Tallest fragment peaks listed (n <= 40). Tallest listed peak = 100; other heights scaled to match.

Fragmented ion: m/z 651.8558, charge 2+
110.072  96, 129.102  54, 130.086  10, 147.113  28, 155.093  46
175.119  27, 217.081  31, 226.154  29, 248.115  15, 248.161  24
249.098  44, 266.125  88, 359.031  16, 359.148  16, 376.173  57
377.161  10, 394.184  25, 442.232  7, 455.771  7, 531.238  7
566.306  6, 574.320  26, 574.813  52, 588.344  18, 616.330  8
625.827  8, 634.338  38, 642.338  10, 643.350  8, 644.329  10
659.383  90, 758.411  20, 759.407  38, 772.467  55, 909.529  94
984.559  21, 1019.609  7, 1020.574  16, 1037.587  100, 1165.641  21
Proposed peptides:
#1 HQQHIASVVQR, very strong, 99%
PTMs: none
Calculated monoisotopic mass: 1301.6953 Da
Error: +1.4 ppm
Observed mass: 1301.697 Da
What each peak is:
y1	175.119
y5	588.344
y6	659.383
y7	772.467
y8	909.529
y9	1037.587
y10	1165.641
b2	266.125
b3	394.184
b4	531.238
b5	644.329
y10-H2O^2	574.320
y10-NH3^2	574.813
b2-H2O	248.115
b2-NH3	249.098
b3-H2O	376.173
b3-NH3	377.161
b8-H2O^2	442.232
a5	616.330
precursor-NH3^2	643.350
imm H	110.072

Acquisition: Digestion of the proteins employed trypsin. The data come from Q Exactive.